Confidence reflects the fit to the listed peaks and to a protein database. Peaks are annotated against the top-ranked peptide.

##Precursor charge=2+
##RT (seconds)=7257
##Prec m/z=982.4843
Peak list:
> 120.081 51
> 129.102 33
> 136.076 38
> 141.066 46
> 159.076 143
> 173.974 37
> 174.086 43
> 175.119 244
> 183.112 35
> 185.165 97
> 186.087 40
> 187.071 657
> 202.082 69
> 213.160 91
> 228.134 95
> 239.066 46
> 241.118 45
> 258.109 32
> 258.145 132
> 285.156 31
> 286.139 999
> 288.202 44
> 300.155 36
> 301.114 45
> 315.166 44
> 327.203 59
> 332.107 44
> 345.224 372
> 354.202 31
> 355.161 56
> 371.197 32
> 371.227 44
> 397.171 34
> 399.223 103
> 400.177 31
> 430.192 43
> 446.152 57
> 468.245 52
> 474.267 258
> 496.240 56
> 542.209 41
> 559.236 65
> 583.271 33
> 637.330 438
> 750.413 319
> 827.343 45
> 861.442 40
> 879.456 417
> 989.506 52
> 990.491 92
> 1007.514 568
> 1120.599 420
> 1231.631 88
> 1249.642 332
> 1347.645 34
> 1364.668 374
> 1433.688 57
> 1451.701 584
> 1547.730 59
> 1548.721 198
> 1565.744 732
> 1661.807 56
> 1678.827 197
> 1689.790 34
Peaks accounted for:
175.119  y1
288.202  y2
345.224  y3
474.267  y4
637.330  y5
750.413  y6
879.456  y7
1007.514  y8
1120.599  y9
1249.642  y10
1364.668  y11
1451.701  y12
1565.744  y13
1678.827  y14
187.071  b2
286.139  b3
399.223  b4
861.442  y7-H2O
989.506  y8-H2O
990.491  y8-NH3
1231.631  y10-H2O
1347.645  y11-NH3
1433.688  y12-H2O
1547.730  y13-H2O
1548.721  y13-NH3
1661.807  y14-NH3
496.240  b5-NH3
583.271  b6-NH3
827.343  b8-NH3
159.076  a2
258.145  a3
371.227  a4
174.086  int NS-CO
185.165  int VL-CO
202.082  int NS
213.160  int VL
228.134  int LN
258.109  int QE
300.155  int EGL
315.166  int LNS
327.203  int VLN
332.107  int SDE
430.192  int LNSD
446.152  int NSDE
136.076  Imm-Y
Sequence: GQ[+0.9840]VLNSDELQELYEGLR
Conf.: very strong, 98%
Calculated mass: 1962.9535 Da
Error: +0.3 ppm
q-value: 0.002
Source protein: Pyridoxal kinase (PDXK, O00764)
Position in protein: 54-70
Taxon: Homo sapiens
Precursor neutral mass: 1962.954 Da
Stretches of unproven order: G1-Q2

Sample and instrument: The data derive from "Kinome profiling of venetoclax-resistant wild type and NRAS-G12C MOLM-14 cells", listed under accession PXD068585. organism=Homo sapiens. Recorded for this sample: strain: MOLM-14; material: cells; genotype: NRAS G12C; extract: multiplexed kinase inhibitor bead enrichment. The digest was prepared with trypsin. Which instrument and fragmentation? Q Exactive HF and HCD.